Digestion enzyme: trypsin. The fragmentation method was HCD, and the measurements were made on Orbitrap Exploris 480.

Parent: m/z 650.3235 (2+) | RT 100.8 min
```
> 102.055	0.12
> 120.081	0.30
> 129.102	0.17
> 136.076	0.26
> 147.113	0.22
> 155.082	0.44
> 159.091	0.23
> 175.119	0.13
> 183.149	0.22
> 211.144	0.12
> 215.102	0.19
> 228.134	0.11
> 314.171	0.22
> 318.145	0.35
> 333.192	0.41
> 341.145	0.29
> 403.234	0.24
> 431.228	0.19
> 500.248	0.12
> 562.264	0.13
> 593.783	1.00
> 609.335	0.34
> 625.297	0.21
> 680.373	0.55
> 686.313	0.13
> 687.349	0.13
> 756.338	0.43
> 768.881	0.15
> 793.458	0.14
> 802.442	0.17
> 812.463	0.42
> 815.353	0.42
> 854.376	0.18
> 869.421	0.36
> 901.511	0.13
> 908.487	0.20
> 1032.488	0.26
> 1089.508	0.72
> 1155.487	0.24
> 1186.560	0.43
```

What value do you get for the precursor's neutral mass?
1298.632 Da, i.e. (m/z − 1.00728) × 2.

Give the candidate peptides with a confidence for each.
IPGYIMYEWK - almost certain, 99%

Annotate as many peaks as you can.
E immonium 102.055 | y1-H2O 129.102 | Y immonium 136.076 | y1 147.113 | PG internal 155.082 | W immonium 159.091 | a2 183.149 | b2 211.144 | PGY internal 318.145 | y2 333.192 | a4 403.234 | b4 431.228 | y9++ 593.783 | y4 625.297 | y5 756.338 | y6 869.421 | y7 1032.488 | y8 1089.508 | y9 1186.560

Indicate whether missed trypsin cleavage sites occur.
None present.